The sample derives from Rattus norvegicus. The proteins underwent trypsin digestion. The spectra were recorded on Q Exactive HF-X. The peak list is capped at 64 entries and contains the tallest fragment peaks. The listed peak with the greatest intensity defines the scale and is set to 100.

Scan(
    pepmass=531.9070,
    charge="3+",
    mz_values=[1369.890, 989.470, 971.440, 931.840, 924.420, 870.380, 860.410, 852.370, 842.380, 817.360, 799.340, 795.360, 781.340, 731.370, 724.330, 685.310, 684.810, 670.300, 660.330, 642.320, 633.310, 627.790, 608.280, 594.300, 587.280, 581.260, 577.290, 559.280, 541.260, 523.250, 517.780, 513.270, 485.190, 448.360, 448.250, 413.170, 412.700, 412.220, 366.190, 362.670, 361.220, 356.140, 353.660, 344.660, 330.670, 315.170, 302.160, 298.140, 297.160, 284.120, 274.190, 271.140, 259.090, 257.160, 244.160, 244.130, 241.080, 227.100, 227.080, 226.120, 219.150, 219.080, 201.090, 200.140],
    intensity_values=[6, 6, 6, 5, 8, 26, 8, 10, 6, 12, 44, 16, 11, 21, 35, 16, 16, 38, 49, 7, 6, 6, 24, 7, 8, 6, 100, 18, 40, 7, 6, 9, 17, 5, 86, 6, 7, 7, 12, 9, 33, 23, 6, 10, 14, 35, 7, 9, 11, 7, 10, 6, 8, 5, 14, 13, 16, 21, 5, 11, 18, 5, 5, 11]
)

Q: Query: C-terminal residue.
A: R, arginine.

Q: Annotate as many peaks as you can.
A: y2+ +VR = 274.190; y3+ +S = 361.220; y4+ +S = 448.250; y5+ +E = 577.290; y6+ +M(+15.99) = 724.330; y6++ = 362.670; y7+ +A = 795.360; y8+ +E = 924.420; b2+ +KD = 244.130; b3+ +A = 315.170; b4+ +P = 412.220; b5+ +E = 541.260; b6+ +E = 670.300; b7+ +E = 799.340; b8+ +A = 870.380; y2-NH3+ = 257.160; y5-H2O+ = 559.280; y6-CH4SO+ = 660.330; y6-CH4SO++ = 330.670; y6-H2O++ = 353.660; y7-CH4SO+ = 731.370; y8-CH4SO+ = 860.410; b2-H2O+ = 226.120; b2-NH3+ = 227.100; b3-H2O+ = 297.160; b3-NH3+ = 298.140; b5-H2O+ = 523.250; b7-H2O+ = 781.340; b8-H2O+ = 852.370; a5+ = 513.270; internal AM(+15.99) = 219.080; internal DAPE = 413.170; internal PEEE = 485.190

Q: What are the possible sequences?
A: KDAPEEEAM(+15.99)ESSVR (confidence 99%)

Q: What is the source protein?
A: Polymeric immunoglobulin receptor (Pigr, P15083), residues 584 to 597.

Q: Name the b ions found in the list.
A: b2, b3, b4, b5, b6, b7 and b8.